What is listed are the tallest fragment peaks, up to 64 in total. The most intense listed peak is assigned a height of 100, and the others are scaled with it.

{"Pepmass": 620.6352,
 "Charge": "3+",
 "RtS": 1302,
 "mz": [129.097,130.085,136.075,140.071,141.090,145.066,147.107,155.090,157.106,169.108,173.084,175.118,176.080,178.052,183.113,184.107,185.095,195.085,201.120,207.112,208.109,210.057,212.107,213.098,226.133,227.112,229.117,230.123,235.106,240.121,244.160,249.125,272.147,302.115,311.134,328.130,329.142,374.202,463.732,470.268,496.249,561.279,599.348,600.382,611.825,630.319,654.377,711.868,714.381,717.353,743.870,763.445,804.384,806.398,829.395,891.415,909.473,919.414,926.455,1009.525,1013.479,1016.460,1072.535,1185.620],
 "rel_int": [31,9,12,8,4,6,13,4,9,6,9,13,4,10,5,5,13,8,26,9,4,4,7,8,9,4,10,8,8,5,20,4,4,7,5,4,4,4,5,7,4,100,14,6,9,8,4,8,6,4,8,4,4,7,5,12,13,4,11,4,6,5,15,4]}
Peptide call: QTGSPGM[+15.9949]IYSTR[+14.0157]YGSPK - 30%; else QTGSP[+15.9949]GMIYSTR[+14.0157]YGSPK - 5%
Precursor neutral mass: 1858.884 Da
Fragment assignments, taking the likeliest candidate:
- y9, 1072.535
- y8, 909.473
- immonium Y, 136.075
- y1-NH3, 130.085
- y13-CH4SO 2+, 711.868
- y13 2+, 743.870
- y10, 1185.620

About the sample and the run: Material from Mus musculus was analysed. Recorded for this sample: extract: anti-Kv1.2 immunoprecipitate (CHAPS-solubilised). Proteolysis: trypsin. These spectra were measured on Q Exactive.